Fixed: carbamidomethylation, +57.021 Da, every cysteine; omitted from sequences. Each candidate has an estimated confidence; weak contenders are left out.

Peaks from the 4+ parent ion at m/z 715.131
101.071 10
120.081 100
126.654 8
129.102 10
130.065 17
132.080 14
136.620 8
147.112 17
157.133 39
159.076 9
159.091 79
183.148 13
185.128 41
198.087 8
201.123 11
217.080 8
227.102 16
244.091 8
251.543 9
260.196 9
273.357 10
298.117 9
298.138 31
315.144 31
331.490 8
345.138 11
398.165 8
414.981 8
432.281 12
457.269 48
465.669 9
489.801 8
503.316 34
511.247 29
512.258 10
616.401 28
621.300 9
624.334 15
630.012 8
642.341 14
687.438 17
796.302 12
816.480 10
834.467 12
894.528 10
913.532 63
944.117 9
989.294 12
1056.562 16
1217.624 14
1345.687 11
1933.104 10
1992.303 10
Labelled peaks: [(120.081, "F immonium"), (159.091, "W immonium"), (913.532, "y9"), (457.269, "y9++"), (185.128, "b2"), (157.133, "a2"), (503.316, "y5"), (298.138, "internal PEA"), (315.144, "internal WQ"), (511.247, "b6-H2O"), (616.401, "y6"), (687.438, "y7"), (147.112, "y1"), (1056.562, "b11"), (227.102, "internal PE"), (624.334, "b7-H2O"), (642.341, "b7"), (834.467, "b9-H2O"), (432.281, "y4"), (345.138, "internal TGAD"), (816.480, "y8"), (101.071, "Q immonium"), (129.102, "y1-H2O"), (159.076, "internal TG"), (260.196, "y2"), (217.080, "internal TD"), (244.091, "internal GAD")]
Best candidate: LATGADLPLFGLGTWQSTDPEALATALK
Estimated confidence: fairly confident
Bonds covered: 11 of 27; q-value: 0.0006; Precursor neutral mass: 2856.495 Da

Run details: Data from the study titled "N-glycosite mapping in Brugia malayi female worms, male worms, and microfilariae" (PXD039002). Origin (species): Brugia malayi. Recorded for this sample: material: whole worms; time: adult female; treatment: PNGase F deglycosylation in 18O water; extract: total tryptic peptides (no enrichment). Proteins were subjected to digestion with trypsin. Acquisition details: instrument Q Exactive, fragmentation HCD.